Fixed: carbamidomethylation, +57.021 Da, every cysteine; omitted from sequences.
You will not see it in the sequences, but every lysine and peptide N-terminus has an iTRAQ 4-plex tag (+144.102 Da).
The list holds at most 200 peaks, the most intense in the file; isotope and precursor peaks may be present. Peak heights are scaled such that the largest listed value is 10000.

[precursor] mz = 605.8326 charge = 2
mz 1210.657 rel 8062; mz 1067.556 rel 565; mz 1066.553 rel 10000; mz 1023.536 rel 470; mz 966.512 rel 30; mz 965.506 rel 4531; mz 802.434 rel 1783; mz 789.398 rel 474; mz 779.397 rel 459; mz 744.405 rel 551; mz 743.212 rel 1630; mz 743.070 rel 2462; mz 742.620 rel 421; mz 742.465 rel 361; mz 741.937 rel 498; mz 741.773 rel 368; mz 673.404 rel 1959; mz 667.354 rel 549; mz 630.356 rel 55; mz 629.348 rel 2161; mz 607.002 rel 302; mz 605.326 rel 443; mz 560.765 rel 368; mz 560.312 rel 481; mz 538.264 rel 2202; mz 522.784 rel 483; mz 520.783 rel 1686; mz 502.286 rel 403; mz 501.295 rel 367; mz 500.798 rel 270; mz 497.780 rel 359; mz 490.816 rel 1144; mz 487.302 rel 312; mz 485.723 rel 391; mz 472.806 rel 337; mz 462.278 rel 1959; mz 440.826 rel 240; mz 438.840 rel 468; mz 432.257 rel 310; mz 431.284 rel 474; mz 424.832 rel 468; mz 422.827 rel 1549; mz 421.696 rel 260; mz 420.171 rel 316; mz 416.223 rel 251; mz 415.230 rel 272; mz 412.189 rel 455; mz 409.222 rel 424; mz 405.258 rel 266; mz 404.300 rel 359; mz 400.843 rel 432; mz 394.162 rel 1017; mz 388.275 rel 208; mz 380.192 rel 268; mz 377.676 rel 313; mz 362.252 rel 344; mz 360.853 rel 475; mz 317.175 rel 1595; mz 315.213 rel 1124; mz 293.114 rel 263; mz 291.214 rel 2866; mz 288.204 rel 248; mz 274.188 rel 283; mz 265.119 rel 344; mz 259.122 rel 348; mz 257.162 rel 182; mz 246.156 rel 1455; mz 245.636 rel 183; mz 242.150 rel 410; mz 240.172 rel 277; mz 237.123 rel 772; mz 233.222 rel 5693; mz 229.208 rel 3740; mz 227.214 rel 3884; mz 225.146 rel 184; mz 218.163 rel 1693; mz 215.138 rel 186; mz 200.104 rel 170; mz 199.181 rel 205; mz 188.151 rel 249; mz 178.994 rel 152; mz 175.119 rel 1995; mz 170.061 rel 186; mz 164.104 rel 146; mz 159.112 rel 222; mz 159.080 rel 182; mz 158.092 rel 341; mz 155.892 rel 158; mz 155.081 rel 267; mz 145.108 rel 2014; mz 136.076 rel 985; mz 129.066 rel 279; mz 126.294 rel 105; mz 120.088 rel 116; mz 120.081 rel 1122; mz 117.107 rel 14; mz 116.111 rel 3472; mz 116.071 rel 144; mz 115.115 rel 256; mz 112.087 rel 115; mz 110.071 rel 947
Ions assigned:
y1 +R	175.119
y2 +V	274.188
y4 +AS	432.257
y5 +Q	560.312
y6 +I	673.404
y7 +E	802.434
y8 +Y	965.506
b1 +T	246.156
b2 +Y	409.222
b3 +E	538.264
b5 +IQ	779.397
y1-NH3	158.092
y2-NH3	257.162
y4-NH3	415.230
a1	218.163
precursor	1210.657
immonium R-NH3	112.087
immonium Y	136.076
cleaved tag	145.108
tag reporter	115.115
tag reporter	116.111
tag reporter	117.107
y8 M+1	966.512
Proposed peptide: TYEIQASVR
Match confidence: high
Modified residues: only the fixed ones
Chemical formula: C50[13C]3H87N14[15N]O17
Calculated mass: 1209.6475 Da
Precursor error: +2.6 ppm
Share of listed intensity explained: 34%
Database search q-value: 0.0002
From protein: Large ribosomal subunit protein bL25 (rplY, Q5F9F4)
Position in protein: 2-10
Species: Neisseria gonorrhoeae
Measured neutral mass: 1209.651 Da

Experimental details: The sample material stems from Neisseria gonorrhoeae. Peptides were produced with trypsin as the protease. Spectra from Q Exactive.